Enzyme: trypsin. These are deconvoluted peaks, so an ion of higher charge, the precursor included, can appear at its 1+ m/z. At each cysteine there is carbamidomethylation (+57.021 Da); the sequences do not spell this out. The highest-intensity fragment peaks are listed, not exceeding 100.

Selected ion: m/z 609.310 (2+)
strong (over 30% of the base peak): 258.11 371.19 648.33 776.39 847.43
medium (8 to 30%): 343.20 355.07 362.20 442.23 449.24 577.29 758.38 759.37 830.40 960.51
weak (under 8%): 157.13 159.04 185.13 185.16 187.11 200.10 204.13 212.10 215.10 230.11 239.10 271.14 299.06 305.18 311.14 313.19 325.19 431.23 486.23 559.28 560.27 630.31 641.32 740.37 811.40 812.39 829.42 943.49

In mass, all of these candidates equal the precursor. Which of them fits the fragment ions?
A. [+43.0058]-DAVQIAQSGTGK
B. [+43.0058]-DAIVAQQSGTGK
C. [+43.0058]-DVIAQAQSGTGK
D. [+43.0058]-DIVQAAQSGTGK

Selected: C, [+43.0058]-DVIAQAQSGTGK. Matched b and y ions by option: 8 for A, 9 for B, 14 for C and 10 for D.

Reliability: 0.90
Ions assigned: 204.13 y2, 305.18 y3, 362.20 y4, 449.24 y5, 577.29 y6, 648.33 y7, 776.39 y8, 847.43 y9, 960.51 y10, 159.04 b1, 258.11 b2, 371.19 b3, 442.23 b4, 641.32 b6, 187.11 y2-NH3, 431.23 y5-H2O, 559.28 y6-H2O, 560.27 y6-NH3, 758.38 y8-H2O, 759.37 y8-NH3, 829.42 y9-H2O, 830.40 y9-NH3, 943.49 y10-NH3, 230.11 a2, 343.20 a3, 157.13 internal IA-CO, 185.13 internal IA, 200.10 internal AQ, 271.14 internal AQA, 313.19 internal IAQ